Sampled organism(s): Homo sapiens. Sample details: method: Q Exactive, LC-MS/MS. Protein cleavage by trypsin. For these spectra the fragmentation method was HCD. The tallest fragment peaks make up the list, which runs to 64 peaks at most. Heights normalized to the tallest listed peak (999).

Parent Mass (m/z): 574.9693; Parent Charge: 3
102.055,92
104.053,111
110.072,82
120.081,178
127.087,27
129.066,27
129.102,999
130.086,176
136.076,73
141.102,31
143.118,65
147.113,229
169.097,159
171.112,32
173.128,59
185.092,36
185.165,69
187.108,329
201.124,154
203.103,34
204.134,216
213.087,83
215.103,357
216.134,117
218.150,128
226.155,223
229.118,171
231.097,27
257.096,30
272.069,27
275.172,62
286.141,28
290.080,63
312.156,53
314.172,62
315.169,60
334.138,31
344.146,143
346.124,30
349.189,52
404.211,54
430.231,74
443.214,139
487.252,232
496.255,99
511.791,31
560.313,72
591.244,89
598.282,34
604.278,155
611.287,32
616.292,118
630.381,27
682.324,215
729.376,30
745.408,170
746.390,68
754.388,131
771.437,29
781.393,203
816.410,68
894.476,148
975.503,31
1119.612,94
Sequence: SKEC[Carbamidomethyl]VPKLVADFMAK
Conf.: 0.99
PTMs: carbamidomethylation on C4 | Molecular formula: C76H127N19O22S2 | Calculated monoisotopic mass: 1721.8844 Da | Mass error: +0.9 ppm | Explained intensity: 48% | Cleavages seen: 11 of 14 | Protein match: Alcohol dehydrogenase 1A (ADH1A, P07327) | Protein positions: 325-339 | Taxon: Homo sapiens
Marked peaks:
102.055  E immonium
104.053  M immonium
120.081  F immonium
129.102  y1-H2O
130.086  y1-NH3
147.113  y1
201.124  y2-NH3
216.134  b2
218.150  y2
286.141  int(VAD)
334.138  int(ADF)
349.189  y3
496.255  y4
511.791  y9++
560.313  y10++
604.278  b5
611.287  y5
682.324  y6
754.388  y13++
781.393  y7
894.476  y8
1119.612  y10